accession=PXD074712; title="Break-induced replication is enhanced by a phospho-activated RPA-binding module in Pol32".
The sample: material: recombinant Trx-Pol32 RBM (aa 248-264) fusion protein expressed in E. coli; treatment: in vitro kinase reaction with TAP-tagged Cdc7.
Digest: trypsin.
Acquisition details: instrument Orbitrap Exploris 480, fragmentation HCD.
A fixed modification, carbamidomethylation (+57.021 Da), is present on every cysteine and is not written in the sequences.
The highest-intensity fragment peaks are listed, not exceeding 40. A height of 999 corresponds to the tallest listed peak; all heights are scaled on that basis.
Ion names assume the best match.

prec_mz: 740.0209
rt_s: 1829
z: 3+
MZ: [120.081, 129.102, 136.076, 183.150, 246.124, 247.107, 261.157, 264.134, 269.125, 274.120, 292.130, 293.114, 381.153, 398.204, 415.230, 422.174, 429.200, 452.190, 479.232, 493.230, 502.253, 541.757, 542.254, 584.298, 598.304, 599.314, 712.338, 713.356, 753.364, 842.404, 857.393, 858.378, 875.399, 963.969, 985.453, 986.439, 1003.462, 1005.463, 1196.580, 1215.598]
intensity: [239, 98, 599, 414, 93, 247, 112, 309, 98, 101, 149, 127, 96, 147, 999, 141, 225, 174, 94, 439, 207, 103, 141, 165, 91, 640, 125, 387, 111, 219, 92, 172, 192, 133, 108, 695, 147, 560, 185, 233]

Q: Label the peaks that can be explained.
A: 261.157 is y2; 415.230 is y4; 599.314 is y6; 713.356 is y7; 842.404 is y8; 1005.463 is y9; 1215.598 is y11; 963.969 is y17^2+; 292.130 is b2; 875.399 is b7; 1003.462 is b8; 129.102 is y1-18; 398.204 is y4-17; 274.120 is b2-18; 422.174 is b3-17; 857.393 is b7-18; 858.378 is b7-17; 429.200 is b7-18^2+; 985.453 is b8-18; 986.439 is b8-17; 493.230 is b8-18^2+; 541.757 is b9-18^2+; 1196.580 is b10-17; 598.304 is b10-18^2+; 264.134 is a2; 269.125 is int(PGN); 293.114 is int(YE); 381.153 is int(HDQ); 452.190 is int(AHDQ); 120.081 is immonium F; 136.076 is immonium Y

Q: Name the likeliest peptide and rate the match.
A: QYFIAHDQPIYENPSPGNK [confident]

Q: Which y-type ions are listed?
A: y2, y4, y6, y7, y8, y9, y11 and y17.

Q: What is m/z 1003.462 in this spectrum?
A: For m/z 1003.462, the assignment is b8: the first 8 residues (QYFIAHDQ), charge 1+.

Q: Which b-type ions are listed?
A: b2, b7 and b8.

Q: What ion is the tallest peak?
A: Assignment for m/z 415.230: y4, i.e. the last 4 residues (PGNK), charge 1+.